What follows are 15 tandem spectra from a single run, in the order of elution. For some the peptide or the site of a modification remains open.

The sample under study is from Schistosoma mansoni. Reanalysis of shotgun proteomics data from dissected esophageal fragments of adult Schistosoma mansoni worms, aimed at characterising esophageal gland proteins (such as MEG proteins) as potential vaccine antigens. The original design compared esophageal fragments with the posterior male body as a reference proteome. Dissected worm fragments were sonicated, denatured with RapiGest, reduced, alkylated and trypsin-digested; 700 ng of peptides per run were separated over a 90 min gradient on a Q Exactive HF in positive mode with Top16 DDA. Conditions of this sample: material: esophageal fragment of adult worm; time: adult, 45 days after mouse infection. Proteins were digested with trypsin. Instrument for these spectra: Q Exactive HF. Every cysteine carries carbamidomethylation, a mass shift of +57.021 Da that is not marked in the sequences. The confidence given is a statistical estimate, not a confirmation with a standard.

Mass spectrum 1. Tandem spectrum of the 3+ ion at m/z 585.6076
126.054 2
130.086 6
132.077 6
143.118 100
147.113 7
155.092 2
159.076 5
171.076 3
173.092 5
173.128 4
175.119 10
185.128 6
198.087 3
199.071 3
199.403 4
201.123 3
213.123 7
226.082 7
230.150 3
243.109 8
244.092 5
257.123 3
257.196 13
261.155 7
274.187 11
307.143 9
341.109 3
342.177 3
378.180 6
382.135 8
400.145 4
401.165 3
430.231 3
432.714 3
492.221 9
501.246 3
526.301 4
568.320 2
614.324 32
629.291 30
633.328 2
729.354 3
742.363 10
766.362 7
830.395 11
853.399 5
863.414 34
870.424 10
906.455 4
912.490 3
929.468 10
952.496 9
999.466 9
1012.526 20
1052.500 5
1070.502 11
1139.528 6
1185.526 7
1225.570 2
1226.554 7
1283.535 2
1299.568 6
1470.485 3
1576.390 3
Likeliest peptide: QSNSLSSSTPHQYYR
How sure: fairly confident
Also possible: none
Modified residues: none; Monoisotopic mass: 1753.8020 Da; Backbone bonds with an ion: 5 of 14
Assignments:
863.414	y6
175.119	y1
766.362	y5
400.145	b4-NH3
501.246	y3
198.087	b2-H2O
199.071	b2-NH3
1225.570	y10

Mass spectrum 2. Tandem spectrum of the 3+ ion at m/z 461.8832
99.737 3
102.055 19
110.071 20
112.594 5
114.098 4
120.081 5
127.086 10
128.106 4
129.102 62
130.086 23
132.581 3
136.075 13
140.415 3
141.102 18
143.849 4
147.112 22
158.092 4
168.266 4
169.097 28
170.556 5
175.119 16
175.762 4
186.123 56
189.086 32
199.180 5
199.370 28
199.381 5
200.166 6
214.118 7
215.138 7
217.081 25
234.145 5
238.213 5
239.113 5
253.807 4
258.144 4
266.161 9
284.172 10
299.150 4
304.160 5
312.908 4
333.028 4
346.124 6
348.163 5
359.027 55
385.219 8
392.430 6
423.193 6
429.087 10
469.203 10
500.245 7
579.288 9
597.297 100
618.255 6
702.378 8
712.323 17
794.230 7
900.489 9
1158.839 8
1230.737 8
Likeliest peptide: NVSEELDPDTHK
How sure: confident
Also possible: none
Modified residues: none; Monoisotopic mass: 1382.6314 Da; Backbone bonds with an ion: 7 of 11; Source protein: Islet cell autoantigen, putative (A0A3Q0KL51)
Assignments:
597.297	y5
129.102	y1-H2O
186.123	a2
130.086	y1-NH3
147.112	y1
110.071	imm. H
102.055	imm. E
712.323	y6
284.172	y2
579.288	y5-H2O
266.161	y2-H2O
385.219	y3
214.118	b2
500.245	y4
346.124	internal SEE
299.150	y5 2+

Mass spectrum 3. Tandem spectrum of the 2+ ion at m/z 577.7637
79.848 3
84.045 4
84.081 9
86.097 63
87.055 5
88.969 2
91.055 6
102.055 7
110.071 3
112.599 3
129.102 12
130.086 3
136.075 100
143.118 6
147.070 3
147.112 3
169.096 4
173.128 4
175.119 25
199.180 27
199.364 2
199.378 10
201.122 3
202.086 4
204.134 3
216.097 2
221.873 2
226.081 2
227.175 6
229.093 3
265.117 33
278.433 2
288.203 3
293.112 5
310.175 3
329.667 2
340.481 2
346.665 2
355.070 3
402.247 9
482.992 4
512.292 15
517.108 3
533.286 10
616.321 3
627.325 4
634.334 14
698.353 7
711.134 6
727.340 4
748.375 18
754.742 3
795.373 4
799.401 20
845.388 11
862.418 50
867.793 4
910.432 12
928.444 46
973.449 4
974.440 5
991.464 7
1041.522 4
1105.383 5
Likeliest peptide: YENNTMNIR
How sure: confident
Also possible: none
Modified residues: none; Monoisotopic mass: 1153.5186 Da; Backbone bonds with an ion: 8 of 8; Source protein: Serine/threonine-protein phosphatase (A0A3Q0KL25)
Assignments:
136.075	imm. Y
86.097	imm. L/I
862.418	y7
265.117	a2
175.119	y1
748.375	y6
634.334	y5
845.388	y7-NH3
533.286	y4
402.247	y3
102.055	imm. E
991.464	y8
293.112	b2
87.055	imm. N
974.440	y8-NH3
973.449	y8-H2O
84.045	imm. E-H2O
616.321	y5-H2O
288.203	y2
229.093	internal NN
216.097	internal NT
Another precursor seems to contribute: IIETADLSHR/2 at m/z 577.81, with b2 227.175, y4 512.292, y5 627.325, y7 799.401, y8 928.444

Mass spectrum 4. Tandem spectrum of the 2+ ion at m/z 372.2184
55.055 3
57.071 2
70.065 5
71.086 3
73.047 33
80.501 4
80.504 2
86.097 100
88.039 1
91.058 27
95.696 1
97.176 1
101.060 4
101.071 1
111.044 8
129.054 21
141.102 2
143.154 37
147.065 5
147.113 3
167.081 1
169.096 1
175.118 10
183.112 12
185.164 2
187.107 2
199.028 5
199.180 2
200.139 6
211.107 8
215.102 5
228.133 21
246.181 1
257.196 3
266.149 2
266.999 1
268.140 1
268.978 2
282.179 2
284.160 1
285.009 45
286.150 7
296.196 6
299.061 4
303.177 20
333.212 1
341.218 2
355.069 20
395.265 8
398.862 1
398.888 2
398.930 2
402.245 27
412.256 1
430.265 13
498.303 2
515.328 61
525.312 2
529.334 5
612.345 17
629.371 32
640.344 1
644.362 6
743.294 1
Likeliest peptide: VDVPSVK
How sure: fairly confident
Also possible: none
Modified residues: none; Monoisotopic mass: 742.4225 Da; Backbone bonds with an ion: 6 of 6; Source protein: Neuroblast differentiation-associated protein AHNAK (A0A913KUR9)
Assignments:
430.265	y4
644.362	y6
529.334	y5
215.102	b2
70.065	imm. P
147.113	y1
187.107	a2
88.039	imm. D
246.181	y2
412.256	y4-H2O
333.212	y3

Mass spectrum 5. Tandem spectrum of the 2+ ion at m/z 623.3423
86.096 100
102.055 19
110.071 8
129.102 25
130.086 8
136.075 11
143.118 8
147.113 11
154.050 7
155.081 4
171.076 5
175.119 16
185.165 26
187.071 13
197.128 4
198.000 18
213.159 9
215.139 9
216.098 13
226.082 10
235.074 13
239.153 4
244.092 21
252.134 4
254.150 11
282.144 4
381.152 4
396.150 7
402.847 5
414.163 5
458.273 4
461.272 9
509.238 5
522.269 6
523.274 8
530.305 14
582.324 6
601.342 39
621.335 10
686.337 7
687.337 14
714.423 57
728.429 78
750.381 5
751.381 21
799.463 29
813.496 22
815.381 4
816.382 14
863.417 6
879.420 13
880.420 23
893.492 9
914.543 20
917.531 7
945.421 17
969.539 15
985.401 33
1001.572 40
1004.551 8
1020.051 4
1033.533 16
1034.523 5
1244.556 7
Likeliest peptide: VLSM(ox)APGLSNLK
How sure: fairly confident
Also possible: none
Modified residues: oxidation on M4; Monoisotopic mass: 1244.6799 Da; Backbone bonds with an ion: 5 of 11
Assignments:
86.096	imm. L/I
728.429	y7
799.463	y8
185.165	a2
129.102	y1-H2O
1033.533	y10
969.539	y10-CH4SO
147.113	y1
461.272	y4
213.159	b2
130.086	y1-NH3
582.324	internal PGLSNL
Another precursor seems to contribute: NESTVIAAAVGGR/2 at m/z 622.83, with y1 175.119, b2 244.092, y6 530.305, y7 601.342, y8 714.423, y9 813.496, y10 914.543, y11 1001.572

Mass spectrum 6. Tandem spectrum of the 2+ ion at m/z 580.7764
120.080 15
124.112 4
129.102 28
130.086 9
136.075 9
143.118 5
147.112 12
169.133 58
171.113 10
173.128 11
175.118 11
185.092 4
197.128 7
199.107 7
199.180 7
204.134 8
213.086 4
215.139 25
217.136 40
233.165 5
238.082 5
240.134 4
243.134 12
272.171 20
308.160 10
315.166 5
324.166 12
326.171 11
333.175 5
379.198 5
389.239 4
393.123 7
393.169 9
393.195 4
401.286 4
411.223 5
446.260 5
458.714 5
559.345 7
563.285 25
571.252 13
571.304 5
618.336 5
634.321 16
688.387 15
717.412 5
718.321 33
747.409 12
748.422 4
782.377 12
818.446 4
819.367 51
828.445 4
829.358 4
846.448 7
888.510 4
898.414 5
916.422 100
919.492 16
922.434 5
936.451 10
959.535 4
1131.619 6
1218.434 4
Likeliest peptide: IMPTFCTYK
How sure: confident
Also possible: none
Modified residues: only the fixed ones; Monoisotopic mass: 1159.5406 Da; Backbone bonds with an ion: 6 of 8; Source protein: ZP domain-containing protein (A0A5K4EZT2)
Assignments:
916.422	y7
819.367	y6
217.136	a2
718.321	y5
129.102	y1-H2O
120.080	imm. F
571.252	y4
147.112	y1
130.086	y1-NH3
136.075	imm. Y
898.414	y7-H2O
411.223	y3
458.714	y7 2+

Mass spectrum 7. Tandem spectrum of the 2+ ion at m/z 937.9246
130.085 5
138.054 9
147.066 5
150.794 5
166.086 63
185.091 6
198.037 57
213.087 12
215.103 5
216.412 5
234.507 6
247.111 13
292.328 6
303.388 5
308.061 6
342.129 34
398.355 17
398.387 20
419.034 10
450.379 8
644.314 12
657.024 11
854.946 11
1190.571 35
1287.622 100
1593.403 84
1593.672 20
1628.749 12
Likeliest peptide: VM(ox)PDEPPNMTDVEGSIK
How sure: tentative
Also possible: none
Assignments:
1287.622	y12
1190.571	y11
342.129	internal PDE
247.111	b2
644.314	y12 2+
1628.749	y15
130.085	y1-NH3

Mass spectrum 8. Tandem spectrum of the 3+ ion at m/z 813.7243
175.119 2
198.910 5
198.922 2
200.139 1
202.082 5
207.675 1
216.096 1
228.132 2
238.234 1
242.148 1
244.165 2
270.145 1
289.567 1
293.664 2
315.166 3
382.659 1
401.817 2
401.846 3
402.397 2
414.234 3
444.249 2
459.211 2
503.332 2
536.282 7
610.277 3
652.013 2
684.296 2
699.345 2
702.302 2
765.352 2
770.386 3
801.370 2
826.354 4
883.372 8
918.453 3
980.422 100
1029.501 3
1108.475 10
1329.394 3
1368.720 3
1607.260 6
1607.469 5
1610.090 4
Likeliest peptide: QSASTGTSVVVSNLQPGSECQFR
How sure: fairly confident
Also possible: none
Modified residues: only the fixed ones; Monoisotopic mass: 2438.1496 Da; Backbone bonds with an ion: 8 of 22; Source protein: Titin (A0A5K4F423)
Assignments:
980.422	y8
1108.475	y9
883.372	y7
202.082	internal SN
826.354	y6
610.277	y4
414.234	internal VSNL
918.453	b10
315.166	internal SNL
175.119	y1
702.302	b8-H2O
801.370	b9-H2O
228.132	internal NL
216.096	b2
242.148	internal LQ
200.139	internal NL-CO

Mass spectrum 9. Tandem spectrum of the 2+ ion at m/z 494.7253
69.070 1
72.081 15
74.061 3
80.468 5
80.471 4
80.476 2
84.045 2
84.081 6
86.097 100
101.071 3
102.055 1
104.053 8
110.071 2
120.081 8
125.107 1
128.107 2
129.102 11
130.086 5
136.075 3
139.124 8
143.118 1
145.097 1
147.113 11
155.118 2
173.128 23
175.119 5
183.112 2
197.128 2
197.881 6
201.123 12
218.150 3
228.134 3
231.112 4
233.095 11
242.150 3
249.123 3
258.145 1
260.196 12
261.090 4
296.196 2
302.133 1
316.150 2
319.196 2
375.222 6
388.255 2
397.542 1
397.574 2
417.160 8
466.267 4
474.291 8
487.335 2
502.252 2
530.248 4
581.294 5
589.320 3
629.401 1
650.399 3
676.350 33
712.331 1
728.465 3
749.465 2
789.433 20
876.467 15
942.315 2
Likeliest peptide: EFMDFTAK
How sure: fairly confident
Also possible: none
Modified residues: none; Monoisotopic mass: 987.4372 Da; Backbone bonds with an ion: 6 of 7; Source protein: Putative snare protein ykt6 (G4VBI3)
Assignments:
201.123	y2-NH3
129.102	y1-H2O
147.113	y1
120.081	imm. F
104.053	imm. M
84.081	imm. K-NH3
581.294	y5
130.086	y1-NH3
466.267	y4
249.123	a2
218.150	y2
74.061	imm. T
319.196	y3
84.045	imm. E-H2O
712.331	y6
102.055	a1
Another precursor seems to contribute: LSISDVDLK/2 at m/z 495.28, with y2 260.196, y3 375.222, y4 474.291, y5 589.320, y6 676.350, y7 789.433, y8 876.467

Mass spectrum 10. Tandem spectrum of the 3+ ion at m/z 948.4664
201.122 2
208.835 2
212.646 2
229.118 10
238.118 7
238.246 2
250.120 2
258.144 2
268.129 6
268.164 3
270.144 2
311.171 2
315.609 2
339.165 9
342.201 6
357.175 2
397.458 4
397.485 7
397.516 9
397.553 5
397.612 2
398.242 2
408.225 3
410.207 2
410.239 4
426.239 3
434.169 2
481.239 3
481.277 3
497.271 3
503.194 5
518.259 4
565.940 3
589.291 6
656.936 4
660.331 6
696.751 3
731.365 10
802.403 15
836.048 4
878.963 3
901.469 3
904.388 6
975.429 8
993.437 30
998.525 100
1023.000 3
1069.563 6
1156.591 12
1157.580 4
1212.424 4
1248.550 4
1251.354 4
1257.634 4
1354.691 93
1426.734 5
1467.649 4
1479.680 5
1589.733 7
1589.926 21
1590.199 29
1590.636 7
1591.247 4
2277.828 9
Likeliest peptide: DLLMSM(ox)GSAAPSAVAAPTSAPVAAAAGGGAEK
How sure: tentative
Also possible: DLLM(ox)SMGSAAPSAVAAPTSAPVAAAAGGGAEK (doubtful)
Same sequence; the site is what is uncertain.
Source protein: Large ribosomal subunit protein P1 (G4VJS1)
Assignments for the leading candidate:
998.525	y12
1354.691	y16
993.437	b10
802.403	y10
1156.591	y14
229.118	b2
731.365	y9
975.429	b10-H2O
342.201	b3
1069.563	y13
589.291	y7
660.331	y8
904.388	b9-H2O
518.259	y6
410.239	internal PVAAA
1257.634	y15
1248.550	b13
901.469	y11
481.277	internal PVAAAA
268.164	internal APV
497.271	internal PSAVAA
357.175	internal APTS
270.144	internal APT
258.144	y2-H2O
201.122	a2

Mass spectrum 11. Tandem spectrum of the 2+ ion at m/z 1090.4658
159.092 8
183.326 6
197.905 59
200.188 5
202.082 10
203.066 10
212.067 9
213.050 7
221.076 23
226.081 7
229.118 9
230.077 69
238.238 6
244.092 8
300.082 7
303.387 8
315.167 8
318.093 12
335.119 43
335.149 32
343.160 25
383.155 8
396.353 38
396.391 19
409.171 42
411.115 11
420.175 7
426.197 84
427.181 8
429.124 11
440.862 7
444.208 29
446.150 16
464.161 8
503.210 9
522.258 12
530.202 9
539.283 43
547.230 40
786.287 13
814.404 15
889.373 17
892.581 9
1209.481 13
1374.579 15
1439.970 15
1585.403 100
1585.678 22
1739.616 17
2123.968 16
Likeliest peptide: DNLTLWASDQTAEGDVENDS
How sure: fairly confident
Also possible: none
Modified residues: none; Monoisotopic mass: 2178.9189 Da; Backbone bonds with an ion: 7 of 19
Assignments:
426.197	b4-H2O
230.077	b2
335.119	y3
539.283	b5-H2O
444.208	b4
343.160	b3
221.076	y2
446.150	y4-H2O
814.404	b7
318.093	y3-NH3
203.066	y2-H2O
202.082	a2
212.067	b2-H2O
229.118	internal VE
244.092	internal DQ
464.161	y4
315.167	a3
427.181	b4-NH3
159.092	imm. W
213.050	b2-NH3

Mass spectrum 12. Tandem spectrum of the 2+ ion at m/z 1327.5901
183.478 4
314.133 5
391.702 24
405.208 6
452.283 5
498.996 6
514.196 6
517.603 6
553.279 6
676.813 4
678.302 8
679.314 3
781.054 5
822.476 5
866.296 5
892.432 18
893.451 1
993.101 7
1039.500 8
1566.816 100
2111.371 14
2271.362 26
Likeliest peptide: DYPESFCTNPQYLFTIGTDNSGK
How sure: tentative
Also possible: none
Assignments:
892.432	y9
1039.500	y10
678.302	y7
405.208	y4

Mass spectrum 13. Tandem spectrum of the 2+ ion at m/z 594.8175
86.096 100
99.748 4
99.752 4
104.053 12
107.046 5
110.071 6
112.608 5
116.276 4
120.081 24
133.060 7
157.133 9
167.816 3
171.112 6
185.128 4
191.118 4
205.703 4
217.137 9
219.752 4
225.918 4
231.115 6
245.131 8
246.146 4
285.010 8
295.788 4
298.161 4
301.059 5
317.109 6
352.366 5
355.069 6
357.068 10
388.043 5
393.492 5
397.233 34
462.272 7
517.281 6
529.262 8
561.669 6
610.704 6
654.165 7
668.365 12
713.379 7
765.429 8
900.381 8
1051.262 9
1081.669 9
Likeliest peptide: ALSNDLVVMIGG
How sure: fairly confident
Also possible: none
Modified residues: none; Monoisotopic mass: 1187.6220 Da; Backbone bonds with an ion: 4 of 11
Assignments:
86.096	imm. L/I
104.053	imm. M
157.133	a2
713.379	b7
133.060	y2
317.109	internal SND
185.128	b2
246.146	y3

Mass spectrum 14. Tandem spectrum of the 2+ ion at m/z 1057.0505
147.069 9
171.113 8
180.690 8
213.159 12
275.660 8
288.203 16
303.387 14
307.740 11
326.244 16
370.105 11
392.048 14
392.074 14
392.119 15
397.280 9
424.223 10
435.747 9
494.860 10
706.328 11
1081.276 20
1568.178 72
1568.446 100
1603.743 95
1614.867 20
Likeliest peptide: LVLLAPPCEFNEVLDDIR
How sure: tentative
Also possible: none
Assignments:
1603.743	y13
326.244	b3
288.203	y2
213.159	b2
397.280	internal VLLA

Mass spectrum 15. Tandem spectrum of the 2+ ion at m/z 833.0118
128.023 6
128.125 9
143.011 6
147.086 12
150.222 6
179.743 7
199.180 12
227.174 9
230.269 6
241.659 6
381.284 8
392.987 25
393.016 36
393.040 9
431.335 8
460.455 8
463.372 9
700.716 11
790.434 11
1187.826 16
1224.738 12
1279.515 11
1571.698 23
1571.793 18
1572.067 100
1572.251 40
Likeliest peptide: LIITPLGNLIEEVIK
How sure: tentative
Also possible: none
Assignments:
1224.738	y11
199.180	a2
227.174	b2